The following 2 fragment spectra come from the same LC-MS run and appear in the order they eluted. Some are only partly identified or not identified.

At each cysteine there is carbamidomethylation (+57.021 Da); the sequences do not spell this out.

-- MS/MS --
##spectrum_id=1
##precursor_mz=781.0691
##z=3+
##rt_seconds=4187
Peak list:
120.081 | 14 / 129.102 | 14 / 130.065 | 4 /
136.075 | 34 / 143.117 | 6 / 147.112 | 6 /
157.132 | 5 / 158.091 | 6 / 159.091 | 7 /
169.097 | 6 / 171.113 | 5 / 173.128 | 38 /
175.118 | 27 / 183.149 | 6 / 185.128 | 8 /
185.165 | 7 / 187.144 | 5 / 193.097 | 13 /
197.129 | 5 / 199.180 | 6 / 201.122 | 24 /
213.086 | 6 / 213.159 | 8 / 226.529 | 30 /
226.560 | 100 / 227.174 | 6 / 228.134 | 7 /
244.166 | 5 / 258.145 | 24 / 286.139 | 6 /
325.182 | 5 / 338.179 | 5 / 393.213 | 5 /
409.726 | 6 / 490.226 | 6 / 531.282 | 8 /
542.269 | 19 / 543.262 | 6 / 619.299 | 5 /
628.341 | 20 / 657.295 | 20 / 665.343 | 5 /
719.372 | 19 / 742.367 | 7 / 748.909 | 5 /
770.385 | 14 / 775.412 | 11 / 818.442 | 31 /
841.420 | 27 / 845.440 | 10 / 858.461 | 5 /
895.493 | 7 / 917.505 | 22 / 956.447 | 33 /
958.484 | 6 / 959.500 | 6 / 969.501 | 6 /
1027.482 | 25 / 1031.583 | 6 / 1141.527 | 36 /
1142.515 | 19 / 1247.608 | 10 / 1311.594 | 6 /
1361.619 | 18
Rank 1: none found

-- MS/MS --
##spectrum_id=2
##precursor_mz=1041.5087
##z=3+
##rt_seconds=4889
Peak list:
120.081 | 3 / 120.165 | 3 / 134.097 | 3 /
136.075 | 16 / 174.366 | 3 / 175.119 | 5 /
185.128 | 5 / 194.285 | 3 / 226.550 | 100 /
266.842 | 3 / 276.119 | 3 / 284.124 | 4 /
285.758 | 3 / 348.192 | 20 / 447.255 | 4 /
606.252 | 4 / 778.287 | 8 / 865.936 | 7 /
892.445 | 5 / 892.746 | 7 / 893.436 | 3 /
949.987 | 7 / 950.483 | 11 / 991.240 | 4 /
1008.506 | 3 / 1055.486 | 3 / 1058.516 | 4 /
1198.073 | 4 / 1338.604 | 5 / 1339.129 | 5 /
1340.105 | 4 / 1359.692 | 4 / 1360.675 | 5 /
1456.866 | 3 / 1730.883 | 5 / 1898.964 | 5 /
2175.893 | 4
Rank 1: AIYVPADDYTDPAPATTFAHLDATTELSR
Conf.: 0.90
Peptide ends: one end was not made by the enzyme; Residues whose order the peaks leave open: A1-I2, P5-D11, P12-A13, P14-T17, F18-L21, D22-S28
Marked peaks:
immonium F: 120.08
immonium Y: 136.08
y1: 175.12
b2: 185.13
internal PAD: 284.12
b3: 348.19
b4: 447.26
y16++: 865.94
y8: 892.45
y18++: 949.99
y18++ isotope: 950.48
y25++: 1338.60
y12: 1360.68
y16: 1730.88
y18: 1898.96

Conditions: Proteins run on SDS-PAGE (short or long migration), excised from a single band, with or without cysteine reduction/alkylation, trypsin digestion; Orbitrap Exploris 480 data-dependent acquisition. Sample details: material: tomb wall material. Protease: trypsin. The spectra come from Orbitrap Exploris 480, and fragmentation was by HCD.